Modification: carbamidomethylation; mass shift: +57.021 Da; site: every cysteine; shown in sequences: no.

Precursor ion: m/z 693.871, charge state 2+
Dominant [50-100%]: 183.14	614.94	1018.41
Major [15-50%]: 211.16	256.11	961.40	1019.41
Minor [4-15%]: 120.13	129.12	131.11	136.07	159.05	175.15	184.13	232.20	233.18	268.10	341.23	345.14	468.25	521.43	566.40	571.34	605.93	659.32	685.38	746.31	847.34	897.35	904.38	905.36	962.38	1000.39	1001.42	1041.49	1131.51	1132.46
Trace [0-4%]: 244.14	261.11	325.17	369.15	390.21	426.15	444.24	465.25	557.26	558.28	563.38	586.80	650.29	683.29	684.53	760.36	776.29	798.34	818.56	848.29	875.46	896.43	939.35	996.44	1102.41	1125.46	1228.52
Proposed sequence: SAPIGGGTSTNVLGR, probability 0.99
Monoisotopic mass: 1385.7263 Da
Intensity explained: 66%
Bonds covered: 14 of 14
From protein: Protein suppressor of sable (su(sable), P22293)
Location: 739-753
Protein's organism: Drosophila melanogaster
Observed mass: 1385.727 Da
Peak identities:
1018.41: y11
614.94: y13 2+
1019.41: y11 isotope
961.40: y10
256.11: b3
605.93: y13-H2O 2+
1131.51: y12
904.38: y9
746.31: y7
962.38: y10 isotope
232.20: y2
345.14: y3
847.34: y8
159.05: b2
175.15: y1
1132.46: y12 isotope
131.11: a2
1000.39: y11-H2O
566.40: y12 2+
659.32: y6
905.36: y9 isotope
650.29: y14 2+
558.28: y5
444.24: y4
1228.52: y13
465.25: b6-H2O
369.15: b4
848.29: y8 isotope

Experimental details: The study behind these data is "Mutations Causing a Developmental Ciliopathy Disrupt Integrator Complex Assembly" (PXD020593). The study's record names Drosophila melanogaster and Homo sapiens. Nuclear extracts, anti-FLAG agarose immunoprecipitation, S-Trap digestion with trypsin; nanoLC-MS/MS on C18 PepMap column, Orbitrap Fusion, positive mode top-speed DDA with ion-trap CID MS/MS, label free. Sample conditions: strain: S2. Digested with trypsin. The mass spectrometer was Orbitrap Fusion. Fragments were measured at unit resolution, so match them within 0.5 m/z.